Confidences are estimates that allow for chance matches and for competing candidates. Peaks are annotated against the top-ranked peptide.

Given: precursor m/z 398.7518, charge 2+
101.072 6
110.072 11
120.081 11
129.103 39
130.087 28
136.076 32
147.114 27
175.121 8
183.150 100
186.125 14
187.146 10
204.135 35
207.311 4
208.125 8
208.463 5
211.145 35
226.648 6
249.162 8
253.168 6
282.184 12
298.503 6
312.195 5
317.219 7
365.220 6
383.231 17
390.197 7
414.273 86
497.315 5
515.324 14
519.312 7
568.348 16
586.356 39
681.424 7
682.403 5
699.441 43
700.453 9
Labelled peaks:
m/z 183.150: a2
m/z 414.273: y4
m/z 699.441: y7
m/z 129.103: y1-H2O
m/z 586.356: y6
m/z 211.145: b2
m/z 204.135: y2
m/z 130.087: y1-NH3
m/z 147.114: y1
m/z 383.231: b4
m/z 568.348: y6-H2O
m/z 515.324: y5
m/z 186.125: y2-H2O
m/z 282.184: b3
m/z 249.162: y5-H2O^2
m/z 681.424: y7-H2O
m/z 317.219: y3
m/z 365.220: b4-H2O
m/z 312.195: TPI internal
m/z 497.315: y5-H2O
Peptide call: PLATPIGK 0.99
Modified residues: none; Theoretical neutral mass: 795.4854 Da; Error: +4.5 ppm; Intensity explained: 79%; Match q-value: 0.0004; Protein: Isocitrate dehydrogenase [NAD] subunit 2, mitochondrial (IDH2, P28241); Position in protein: 102-109; Peptide ends: one end was not made by the enzyme; Stretches of unproven order: none

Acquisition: Species: Saccharomyces cerevisiae. Sample details: material: mitochondria; genotype: fmp40 deletion; method: Orbitrap Exploris 480, DDA positive mode. Digest: trypsin. Ion dissociation was performed by HCD.